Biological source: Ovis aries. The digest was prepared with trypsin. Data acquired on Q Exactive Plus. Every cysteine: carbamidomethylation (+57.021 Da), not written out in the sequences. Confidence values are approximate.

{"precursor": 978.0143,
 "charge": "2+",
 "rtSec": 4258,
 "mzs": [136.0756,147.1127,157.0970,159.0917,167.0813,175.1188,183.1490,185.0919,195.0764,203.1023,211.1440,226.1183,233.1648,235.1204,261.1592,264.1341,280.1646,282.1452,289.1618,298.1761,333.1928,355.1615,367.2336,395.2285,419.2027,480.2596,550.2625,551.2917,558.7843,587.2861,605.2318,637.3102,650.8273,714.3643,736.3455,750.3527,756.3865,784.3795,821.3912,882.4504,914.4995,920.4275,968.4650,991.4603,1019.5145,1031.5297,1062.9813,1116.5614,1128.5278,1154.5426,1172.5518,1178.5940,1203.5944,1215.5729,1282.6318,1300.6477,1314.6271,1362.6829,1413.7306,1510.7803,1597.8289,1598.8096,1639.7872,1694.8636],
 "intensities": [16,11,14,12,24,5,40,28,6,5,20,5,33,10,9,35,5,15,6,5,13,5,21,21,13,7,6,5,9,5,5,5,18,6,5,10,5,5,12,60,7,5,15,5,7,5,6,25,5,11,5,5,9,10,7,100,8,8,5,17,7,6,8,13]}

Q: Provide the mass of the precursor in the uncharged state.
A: From (m/z − 1.00728) × 2 we get 1954.014 Da.

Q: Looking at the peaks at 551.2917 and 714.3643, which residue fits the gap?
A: The observed gap, 163.0726, agrees with the residue mass of tyrosine (Y), 163.0633.

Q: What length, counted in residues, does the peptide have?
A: It has 17 residues.

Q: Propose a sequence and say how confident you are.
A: FIPSPIPSPHPAYAFWK
Match confidence: 99%

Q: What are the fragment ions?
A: 136.0756 (Imm-Y) | 147.1127 (y1) | 157.0970 (internal PS-CO) | 159.0917 (Imm-W) | 167.0813 (internal PS-H2O) | 183.1490 (internal IP-CO) | 185.0919 (internal PS) | 211.1440 (internal IP) | 233.1648 (a2) | 235.1204 (internal PH) | 261.1592 (b2) | 264.1341 (internal PSP-H2O) | 280.1646 (internal IPS-H2O) | 282.1452 (internal PSP) | 298.1761 (internal IPS) | 333.1928 (y2) | 395.2285 (internal IPSP) | 419.2027 (internal PSPH) | 480.2596 (y3) | 550.2625 (internal PAYAF) | 551.2917 (y4) | 558.7843 (y9++) | 637.3102 (internal PHPAYA) | 650.8273 (y11++) | 714.3643 (y5) | 736.3455 (internal PAYAFW) | 882.4504 (y7) | 1019.5145 (y8) | 1116.5614 (y9) | 1203.5944 (y10) | 1282.6318 (y11-H2O) | 1300.6477 (y11) | 1413.7306 (y12) | 1510.7803 (y13) | 1597.8289 (y14) | 1694.8636 (y15)

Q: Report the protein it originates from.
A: Putative WW-binding domain-containing protein (JEQ12_000823, A0A836AP73), residues 306 to 322; number of other genes with the same peptide: 1.